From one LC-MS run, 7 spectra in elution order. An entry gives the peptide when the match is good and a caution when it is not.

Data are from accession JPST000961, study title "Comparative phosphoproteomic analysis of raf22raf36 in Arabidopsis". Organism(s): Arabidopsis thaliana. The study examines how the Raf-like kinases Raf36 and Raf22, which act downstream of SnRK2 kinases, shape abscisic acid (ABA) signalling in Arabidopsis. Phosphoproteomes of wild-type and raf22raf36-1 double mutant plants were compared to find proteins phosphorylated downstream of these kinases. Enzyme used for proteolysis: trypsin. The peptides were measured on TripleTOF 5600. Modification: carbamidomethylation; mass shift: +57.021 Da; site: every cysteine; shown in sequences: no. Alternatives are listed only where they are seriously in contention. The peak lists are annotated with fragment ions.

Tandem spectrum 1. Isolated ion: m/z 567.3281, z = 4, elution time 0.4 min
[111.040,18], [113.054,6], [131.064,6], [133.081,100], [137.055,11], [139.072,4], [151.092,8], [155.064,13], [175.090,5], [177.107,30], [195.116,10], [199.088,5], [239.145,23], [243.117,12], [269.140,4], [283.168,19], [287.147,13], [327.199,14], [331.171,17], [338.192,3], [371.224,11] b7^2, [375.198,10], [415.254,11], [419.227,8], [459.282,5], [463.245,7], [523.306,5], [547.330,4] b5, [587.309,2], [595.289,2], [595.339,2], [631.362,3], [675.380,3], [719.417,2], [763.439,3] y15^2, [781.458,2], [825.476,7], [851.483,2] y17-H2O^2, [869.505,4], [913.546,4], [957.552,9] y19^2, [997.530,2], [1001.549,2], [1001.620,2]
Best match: VPRPPPPPVRPASPVYAAGRGK
Posterior probability: 25%

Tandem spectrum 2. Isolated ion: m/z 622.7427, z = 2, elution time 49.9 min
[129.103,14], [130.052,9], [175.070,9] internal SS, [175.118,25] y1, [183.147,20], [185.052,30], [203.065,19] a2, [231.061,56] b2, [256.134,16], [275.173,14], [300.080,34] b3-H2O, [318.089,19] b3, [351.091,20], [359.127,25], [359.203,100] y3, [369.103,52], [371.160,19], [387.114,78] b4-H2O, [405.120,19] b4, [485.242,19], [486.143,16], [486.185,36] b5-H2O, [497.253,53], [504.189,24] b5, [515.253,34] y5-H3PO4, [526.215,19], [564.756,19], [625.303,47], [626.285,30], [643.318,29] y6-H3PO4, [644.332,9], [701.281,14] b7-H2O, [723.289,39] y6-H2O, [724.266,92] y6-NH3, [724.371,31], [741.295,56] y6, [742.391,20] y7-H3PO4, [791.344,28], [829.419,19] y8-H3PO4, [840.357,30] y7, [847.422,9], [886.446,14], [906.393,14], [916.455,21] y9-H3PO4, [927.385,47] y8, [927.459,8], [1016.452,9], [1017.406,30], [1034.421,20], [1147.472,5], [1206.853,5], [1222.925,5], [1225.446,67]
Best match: DDSSVQSS(ph)PSR
Posterior probability: 95%
Calculated mass: 1243.4718 Da
Bond coverage: 6 of 10

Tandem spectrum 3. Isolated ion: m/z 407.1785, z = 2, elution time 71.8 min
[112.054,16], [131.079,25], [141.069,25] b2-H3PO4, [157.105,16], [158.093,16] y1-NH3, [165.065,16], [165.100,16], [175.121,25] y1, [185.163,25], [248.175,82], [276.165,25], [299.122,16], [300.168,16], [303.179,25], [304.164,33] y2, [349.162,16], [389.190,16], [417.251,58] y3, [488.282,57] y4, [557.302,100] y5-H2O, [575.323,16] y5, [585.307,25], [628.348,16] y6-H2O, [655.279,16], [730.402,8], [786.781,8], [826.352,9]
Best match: S(ph)ASALER
Posterior probability: 55%
Competing matches: SAS(ph)ALER (45%)
Too few site-determining ions to place the modification firmly.

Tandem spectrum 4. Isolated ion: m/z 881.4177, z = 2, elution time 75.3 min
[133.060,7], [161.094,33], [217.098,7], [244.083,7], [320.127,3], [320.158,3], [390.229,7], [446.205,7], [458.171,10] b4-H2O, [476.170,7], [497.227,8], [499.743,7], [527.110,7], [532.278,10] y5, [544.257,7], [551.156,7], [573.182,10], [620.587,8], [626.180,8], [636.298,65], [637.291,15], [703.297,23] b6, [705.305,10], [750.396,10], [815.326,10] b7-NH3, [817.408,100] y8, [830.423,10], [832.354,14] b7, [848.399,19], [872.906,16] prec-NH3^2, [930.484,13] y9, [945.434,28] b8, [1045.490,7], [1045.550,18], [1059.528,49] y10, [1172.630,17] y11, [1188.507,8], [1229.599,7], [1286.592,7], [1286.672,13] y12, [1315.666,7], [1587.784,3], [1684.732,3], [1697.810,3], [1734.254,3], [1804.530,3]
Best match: DCSLNIEIPTSPSSNK
Posterior probability: 90%
Calculated mass: 1760.8251 Da
Bond coverage: 6 of 15

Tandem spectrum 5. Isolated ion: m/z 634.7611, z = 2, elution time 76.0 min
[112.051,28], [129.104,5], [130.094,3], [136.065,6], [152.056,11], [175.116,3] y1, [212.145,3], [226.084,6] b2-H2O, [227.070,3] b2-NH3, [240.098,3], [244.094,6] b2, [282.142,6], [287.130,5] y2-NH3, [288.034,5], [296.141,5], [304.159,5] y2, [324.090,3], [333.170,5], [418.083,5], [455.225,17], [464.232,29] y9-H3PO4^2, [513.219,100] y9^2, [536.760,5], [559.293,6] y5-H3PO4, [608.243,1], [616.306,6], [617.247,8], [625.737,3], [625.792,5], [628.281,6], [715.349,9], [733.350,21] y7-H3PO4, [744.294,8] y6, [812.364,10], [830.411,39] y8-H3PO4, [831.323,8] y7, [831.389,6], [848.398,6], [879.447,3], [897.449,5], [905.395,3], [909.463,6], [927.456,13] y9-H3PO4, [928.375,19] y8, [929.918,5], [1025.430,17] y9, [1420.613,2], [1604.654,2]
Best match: ENPPSSS(ph)SVER
Posterior probability: 60%
Competing matches: ENPPSSSS(ph)VER (30%); ENPPSS(ph)SSVER (10%)
Too few site-determining ions to place the modification firmly.

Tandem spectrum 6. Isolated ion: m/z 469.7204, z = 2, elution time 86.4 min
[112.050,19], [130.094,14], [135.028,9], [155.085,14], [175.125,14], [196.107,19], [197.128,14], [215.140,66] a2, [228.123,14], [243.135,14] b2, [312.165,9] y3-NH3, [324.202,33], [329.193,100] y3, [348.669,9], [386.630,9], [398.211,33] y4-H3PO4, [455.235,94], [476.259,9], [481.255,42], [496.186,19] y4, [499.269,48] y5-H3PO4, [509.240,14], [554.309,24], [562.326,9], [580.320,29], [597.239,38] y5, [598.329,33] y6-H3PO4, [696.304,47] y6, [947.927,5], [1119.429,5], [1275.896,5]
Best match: EIVTS(ph)PGR
Posterior probability: 99%
Calculated mass: 937.4270 Da
Bond coverage: 4 of 7

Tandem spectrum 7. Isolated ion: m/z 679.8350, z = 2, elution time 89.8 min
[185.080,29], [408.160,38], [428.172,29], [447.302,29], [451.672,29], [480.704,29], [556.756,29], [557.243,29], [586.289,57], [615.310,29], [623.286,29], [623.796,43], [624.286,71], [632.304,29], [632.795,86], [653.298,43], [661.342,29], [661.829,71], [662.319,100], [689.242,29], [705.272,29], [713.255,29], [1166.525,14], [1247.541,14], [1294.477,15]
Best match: unassigned